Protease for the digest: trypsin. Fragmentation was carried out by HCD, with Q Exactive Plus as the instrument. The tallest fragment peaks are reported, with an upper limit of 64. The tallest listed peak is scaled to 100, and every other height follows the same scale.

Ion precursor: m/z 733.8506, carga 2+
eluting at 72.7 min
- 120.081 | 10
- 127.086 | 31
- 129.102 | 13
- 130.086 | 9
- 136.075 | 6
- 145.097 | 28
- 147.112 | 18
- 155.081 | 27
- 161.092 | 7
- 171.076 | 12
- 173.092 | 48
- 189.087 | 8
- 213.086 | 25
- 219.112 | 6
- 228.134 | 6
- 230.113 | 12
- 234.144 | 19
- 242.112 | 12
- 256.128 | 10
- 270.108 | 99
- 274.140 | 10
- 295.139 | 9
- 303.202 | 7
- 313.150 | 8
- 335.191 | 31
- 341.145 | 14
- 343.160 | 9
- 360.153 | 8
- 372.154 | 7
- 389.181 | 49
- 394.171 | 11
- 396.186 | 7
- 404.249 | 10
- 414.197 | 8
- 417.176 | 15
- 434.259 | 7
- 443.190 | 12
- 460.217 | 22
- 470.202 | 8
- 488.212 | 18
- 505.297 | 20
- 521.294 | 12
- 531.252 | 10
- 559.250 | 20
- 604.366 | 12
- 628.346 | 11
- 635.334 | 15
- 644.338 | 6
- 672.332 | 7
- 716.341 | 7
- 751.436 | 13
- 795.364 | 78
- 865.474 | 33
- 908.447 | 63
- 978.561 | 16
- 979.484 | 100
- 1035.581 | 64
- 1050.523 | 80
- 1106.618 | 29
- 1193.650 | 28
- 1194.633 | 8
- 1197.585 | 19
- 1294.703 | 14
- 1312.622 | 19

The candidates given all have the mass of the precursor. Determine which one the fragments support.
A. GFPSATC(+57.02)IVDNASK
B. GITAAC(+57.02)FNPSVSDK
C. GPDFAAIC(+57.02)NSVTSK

C, peptide GPDFAAIC(+57.02)NSVTSK. b and y ions that find a matching peak: 4 for A, 1 for B and 18 for C.

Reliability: near certain
Assigned peaks: 120.081 (imm. F) | 127.086 (a(2)) | 129.102 (y(1)-H2O) | 130.086 (y(1)-NH3) | 147.112 (y(1)) | 155.081 (b(2)) | 161.092 (int(TS-CO)) | 171.076 (int(TS-H2O)) | 189.087 (int(TS)) | 213.086 (int(PD)) | 219.112 (int(FA)) | 234.144 (y(2)) | 242.112 (a(3)) | 270.108 (b(3)) | 335.191 (y(3)) | 360.153 (int(PDF)) | 389.181 (y(7)-H2O++) | 417.176 (b(4)) | 434.259 (y(4)) | 460.217 (a(5)) | 470.202 (b(5)-H2O) | 488.212 (b(5)) | 521.294 (y(5)) | 531.252 (a(6)) | 559.250 (b(6)) | 635.334 (y(6)) | 644.338 (a(7)) | 672.332 (b(7)) | 795.364 (y(7)) | 908.447 (y(8)) | 979.484 (y(9)) | 1050.523 (y(10)) | 1197.585 (y(11)) | 1312.622 (y(12))